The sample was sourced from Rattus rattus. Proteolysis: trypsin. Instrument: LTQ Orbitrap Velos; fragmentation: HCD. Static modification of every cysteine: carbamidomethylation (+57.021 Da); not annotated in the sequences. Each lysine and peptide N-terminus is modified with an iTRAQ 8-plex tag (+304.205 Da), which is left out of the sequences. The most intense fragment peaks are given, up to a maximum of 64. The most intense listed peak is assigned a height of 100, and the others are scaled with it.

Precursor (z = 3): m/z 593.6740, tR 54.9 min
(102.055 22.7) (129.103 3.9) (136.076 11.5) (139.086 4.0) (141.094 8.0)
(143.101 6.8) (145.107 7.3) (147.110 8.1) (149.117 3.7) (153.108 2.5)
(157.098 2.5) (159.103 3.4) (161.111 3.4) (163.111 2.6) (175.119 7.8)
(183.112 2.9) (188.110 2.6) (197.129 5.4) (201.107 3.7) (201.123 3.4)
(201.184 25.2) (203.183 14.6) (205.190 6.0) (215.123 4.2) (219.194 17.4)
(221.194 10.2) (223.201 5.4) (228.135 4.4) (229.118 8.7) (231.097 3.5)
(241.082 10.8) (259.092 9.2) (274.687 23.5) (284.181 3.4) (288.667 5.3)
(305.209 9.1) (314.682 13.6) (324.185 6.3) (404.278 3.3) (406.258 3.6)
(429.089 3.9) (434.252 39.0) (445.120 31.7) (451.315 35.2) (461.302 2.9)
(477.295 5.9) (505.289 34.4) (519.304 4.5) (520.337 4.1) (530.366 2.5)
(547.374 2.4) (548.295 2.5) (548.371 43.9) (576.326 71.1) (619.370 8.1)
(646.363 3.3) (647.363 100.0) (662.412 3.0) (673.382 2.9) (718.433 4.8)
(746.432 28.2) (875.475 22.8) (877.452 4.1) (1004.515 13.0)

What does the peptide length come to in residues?
11 residues.

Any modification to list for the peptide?
No, none.

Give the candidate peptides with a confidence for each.
* EAAAVEELNPK (confidence 99%)

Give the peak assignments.
102.055 → immonium E
201.123 → internal-VE-CO
228.135 → internal-LN
229.118 → internal-VE
231.097 → internal-EE-CO
241.082 → internal-EE-H2O
259.092 → internal-EE
274.687 → y2(2+)
305.209 → intact tag
406.258 → a1
434.252 → b1
451.315 → y1
477.295 → a2
505.289 → b2
548.371 → y2
576.326 → b3
619.370 → a4
647.363 → b4
662.412 → y3
673.382 → y10(2+)
718.433 → a5
746.432 → b5
875.475 → b6
1004.515 → b7

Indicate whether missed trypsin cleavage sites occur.
No, none.

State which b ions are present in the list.
b1, b2, b3, b4, b5, b6 and b7.